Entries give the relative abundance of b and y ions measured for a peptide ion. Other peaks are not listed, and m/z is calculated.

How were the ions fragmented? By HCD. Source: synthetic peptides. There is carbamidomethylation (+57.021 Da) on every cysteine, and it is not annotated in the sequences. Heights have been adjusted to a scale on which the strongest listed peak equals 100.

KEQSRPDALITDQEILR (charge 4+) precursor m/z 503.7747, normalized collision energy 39
[175.119, 79] <y1>
[201.147, 2] <y3^2+>
[258.145, 4] <b2>
[288.203, 67] <y2>
[329.698, 2] <y5^2+>
[401.287, 67] <y3>
[421.212, 34] <b7^2+>
[456.730, 48] <b8^2+>
[513.272, 100] <b9^2+>
[530.330, 60] <y4>
[569.814, 22] <b10^2+>
[620.338, 4] <b11^2+>
[629.337, 8] <b5>
[658.388, 25] <y5>
[677.852, 8] <b12^2+>
[773.415, 15] <y6>
[841.416, 13] <b7>
[874.463, 8] <y7>
[912.453, 22] <b8>
[1025.537, 30] <b9>
[1138.621, 3] <b10>

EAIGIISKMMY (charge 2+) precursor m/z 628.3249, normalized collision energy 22
[182.081, 43] <y1>
[201.087, 31] <b2>
[313.122, 26] <y2>
[314.171, 17] <b3>
[371.193, 23] <b4>
[386.690, 1] <y6^2+>
[406.747, 5] <b8^2+>
[443.232, 2] <y7^2+>
[444.162, 4] <y3>
[471.743, 2] <y8^2+>
[472.268, 5] <b9^2+>
[484.277, 29] <b5>
[528.285, 25] <y9^2+>
[537.788, 7] <b10^2+>
[563.804, 1] <y10^2+>
[572.257, 10] <y4>
[597.361, 11] <b6>
[659.289, 42] <y5>
[684.393, 3] <b7>
[772.373, 100] <y6>
[812.488, 8] <b8>
[885.457, 15] <y7>
[942.479, 73] <y8>
[943.528, 56] <b9>
[1055.563, 13] <y9>
[1074.569, 32] <b10>

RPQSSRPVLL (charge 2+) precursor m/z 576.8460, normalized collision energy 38
[132.102, 10] <y1>
[245.186, 27] <y2>
[254.161, 11] <b2>
[356.696, 30] <b6^2+>
[382.220, 10] <b3>
[405.222, 5] <b7^2+>
[441.307, 5] <y4>
[454.757, 16] <b8^2+>
[469.252, 7] <b4>
[498.795, 13] <y9^2+>
[511.299, 26] <b9^2+>
[556.284, 24] <b5>
[597.408, 3] <y5>
[684.440, 7] <y6>
[712.385, 8] <b6>
[771.472, 32] <y7>
[899.531, 28] <y8>
[996.584, 100] <y9>

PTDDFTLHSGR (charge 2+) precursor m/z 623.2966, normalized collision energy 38
[175.119, 100] <y1>
[199.108, 52] <b2>
[232.140, 17] <y2>
[285.161, 22] <y5^2+>
[314.135, 21] <b3>
[319.172, 48] <y3>
[409.219, 11] <y7^2+>
[429.162, 42] <b4>
[456.231, 71] <y4>
[524.246, 12] <y9^2+>
[569.315, 52] <y5>
[574.770, 13] <y10^2+>
[576.230, 11] <b5>
[670.363, 77] <y6>
[817.432, 77] <y7>
[932.458, 59] <y8>
[1047.485, 70] <y9>
[1148.533, 68] <y10>

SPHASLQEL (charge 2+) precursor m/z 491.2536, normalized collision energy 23
[132.102, 55] <y1>
[185.092, 2] <b2>
[261.145, 30] <y2>
[297.156, 2] <b6^2+>
[322.151, 3] <b3>
[361.185, 28] <b7^2+>
[389.203, 5] <y3>
[393.188, 6] <b4>
[425.706, 61] <b8^2+>
[480.220, 7] <b5>
[593.304, 27] <b6>
[721.363, 100] <b7>
[850.405, 79] <b8>

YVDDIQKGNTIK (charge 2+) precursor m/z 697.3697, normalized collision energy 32
[147.113, 34] <y1>
[260.197, 12] <y2>
[263.139, 51] <b2>
[361.245, 6] <y3>
[378.166, 17] <b3>
[451.277, 8] <y8^2+>
[475.287, 5] <y4>
[493.193, 34] <b4>
[508.790, 14] <y9^2+>
[532.309, 43] <y5>
[566.304, 50] <y10^2+>
[567.775, 3] <b10^2+>
[606.277, 9] <b5>
[615.838, 38] <y11^2+>
[660.404, 35] <y6>
[734.336, 3] <b6>
[788.462, 35] <y7>
[862.430, 2] <b7>
[901.547, 27] <y8>
[919.452, 2] <b8>
[1016.573, 24] <y9>
[1033.495, 5] <b9>
[1131.600, 100] <y10>
[1134.543, 11] <b10>
[1230.669, 7] <y11>

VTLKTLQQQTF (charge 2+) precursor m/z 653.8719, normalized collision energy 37
[166.086, 100] <y1>
[201.123, 46] <b2>
[267.134, 64] <y2>
[314.207, 2] <b3>
[392.750, 5] <b7^2+>
[395.193, 3] <y3>
[442.302, 10] <b4>
[456.779, 4] <b8^2+>
[543.350, 21] <b5>
[656.434, 18] <b6>
[784.493, 28] <b7>
[912.551, 11] <b8>
[993.536, 4] <y8>
[1106.620, 3] <y9>

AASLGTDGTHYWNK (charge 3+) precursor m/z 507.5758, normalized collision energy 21
[131.081, 2] <y2^2+>
[143.081, 23] <b2>
[147.113, 3] <y1>
[230.114, 10] <b3>
[343.198, 3] <b4>
[453.217, 4] <y7^2+>
[501.267, 7] <b6>
[561.254, 6] <y9^2+>
[589.765, 90] <y10^2+>
[610.298, 3] <y4>
[646.307, 28] <y11^2+>
[689.823, 100] <y12^2+>
[725.341, 9] <y13^2+>

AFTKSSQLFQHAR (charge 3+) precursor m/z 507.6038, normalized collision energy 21
[175.119, 10] <y1>
[219.113, 27] <b2>
[246.156, 9] <y2>
[329.675, 17] <y5^2+>
[375.693, 9] <b7^2+>
[383.215, 18] <y3>
[386.217, 9] <y6^2+>
[432.235, 10] <b8^2+>
[493.762, 6] <y8^2+>
[505.769, 5] <b9^2+>
[511.274, 41] <y4>
[537.278, 44] <y9^2+>
[601.325, 23] <y10^2+>
[638.328, 8] <b11^2+>
[651.849, 100] <y11^2+>
[658.342, 30] <y5>
[673.846, 5] <b12^2+>
[750.378, 26] <b7>
[771.426, 8] <y6>
[863.462, 23] <b8>

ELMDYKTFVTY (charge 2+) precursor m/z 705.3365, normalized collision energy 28
[182.081, 61] <y1>
[243.134, 38] <b2>
[283.129, 100] <y2>
[374.174, 3] <b3>
[382.197, 3] <y3>
[489.201, 3] <b4>
[614.800, 3] <b10^2+>
[652.265, 5] <b5>
[758.408, 13] <y6>
[780.360, 2] <b6>
[881.407, 5] <b7>
[921.472, 13] <y7>
[1028.476, 13] <b8>
[1036.499, 25] <y8>
[1127.544, 28] <b9>
[1167.539, 27] <y9>
[1228.592, 8] <b10>

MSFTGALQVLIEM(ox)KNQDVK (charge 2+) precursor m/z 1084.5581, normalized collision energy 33
[147.113, 32] <y1>
[219.080, 16] <b2>
[246.181, 87] <y2>
[361.208, 15] <y3>
[467.196, 11] <b4>
[489.267, 13] <y4>
[595.254, 62] <b6>
[603.310, 39] <y5>
[708.339, 44] <b7>
[731.405, 56] <y6>
[787.435, 16] <y13^2+>
[836.397, 50] <b8>
[851.464, 11] <y15^2+>
[878.440, 46] <y7>
[935.466, 37] <b9>
[1007.483, 83] <y8>
[1048.550, 16] <b10>
[1120.567, 93] <y9>
[1233.651, 100] <y10>
[1332.719, 58] <y11>
[1460.778, 39] <y12>
[1573.862, 15] <y13>